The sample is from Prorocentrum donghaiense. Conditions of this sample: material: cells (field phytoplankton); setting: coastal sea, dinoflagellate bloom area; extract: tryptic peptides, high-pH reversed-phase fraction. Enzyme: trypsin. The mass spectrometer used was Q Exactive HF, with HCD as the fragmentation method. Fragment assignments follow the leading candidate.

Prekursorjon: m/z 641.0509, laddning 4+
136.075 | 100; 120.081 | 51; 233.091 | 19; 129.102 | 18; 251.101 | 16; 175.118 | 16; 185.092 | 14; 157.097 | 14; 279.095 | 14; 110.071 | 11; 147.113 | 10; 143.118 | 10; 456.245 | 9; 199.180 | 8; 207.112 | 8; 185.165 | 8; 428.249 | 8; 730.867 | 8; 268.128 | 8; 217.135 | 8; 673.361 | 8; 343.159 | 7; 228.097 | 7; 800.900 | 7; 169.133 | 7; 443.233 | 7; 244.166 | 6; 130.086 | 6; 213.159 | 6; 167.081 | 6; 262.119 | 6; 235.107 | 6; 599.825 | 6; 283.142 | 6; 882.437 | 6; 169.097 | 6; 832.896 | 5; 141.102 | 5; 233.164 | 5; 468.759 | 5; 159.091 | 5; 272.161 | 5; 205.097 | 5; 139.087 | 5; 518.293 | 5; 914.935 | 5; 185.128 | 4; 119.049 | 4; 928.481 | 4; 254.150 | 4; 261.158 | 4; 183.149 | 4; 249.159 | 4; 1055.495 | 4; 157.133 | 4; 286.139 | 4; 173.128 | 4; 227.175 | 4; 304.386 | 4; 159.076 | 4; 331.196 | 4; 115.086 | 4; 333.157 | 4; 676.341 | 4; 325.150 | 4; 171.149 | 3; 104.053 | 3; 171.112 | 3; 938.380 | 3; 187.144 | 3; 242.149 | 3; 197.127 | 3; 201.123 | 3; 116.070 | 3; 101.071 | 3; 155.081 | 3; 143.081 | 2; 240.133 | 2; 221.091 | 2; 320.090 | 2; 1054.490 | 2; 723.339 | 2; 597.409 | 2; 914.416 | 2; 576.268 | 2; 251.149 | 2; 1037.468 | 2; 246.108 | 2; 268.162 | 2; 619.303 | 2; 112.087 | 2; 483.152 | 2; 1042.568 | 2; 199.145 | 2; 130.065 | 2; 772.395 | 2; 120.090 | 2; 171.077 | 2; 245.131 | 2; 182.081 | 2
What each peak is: 175.118 is y1 | 443.233 is y4 | 468.759 is y8^2+ | 518.293 is y9^2+ | 599.825 is y10^2+ | 673.361 is y11^2+ | 730.867 is y12^2+ | 832.896 is y14^2+ | 914.416 is y15^2+ | 279.095 is b2 | 800.900 is y14-CH4SO^2+ | 251.101 is a2 | 228.097 is internal-STG-H2O | 246.108 is internal-STG | 254.150 is internal-TGI-H2O | 268.128 is internal-PST-H2O | 272.161 is internal-TGI | 286.139 is internal-PST | 320.090 is internal-GM(ox)D | 343.159 is internal-PSTG | 456.245 is internal-PSTGI | 483.152 is internal-YGM(ox)D | 619.303 is internal-PSTGIY | 104.053 is Imm-M | 110.071 is Imm-H | 112.087 is Imm-R-NH3 | 120.081 is Imm-F | 136.075 is Imm-Y
Assignment: YDPSTGIYGM(ox)DFYVHLSRPGNR (0.90)
Modifications: oxidation on M10
Calculated mass: 2560.1805 Da
Backbone bonds with an ion: 10 of 21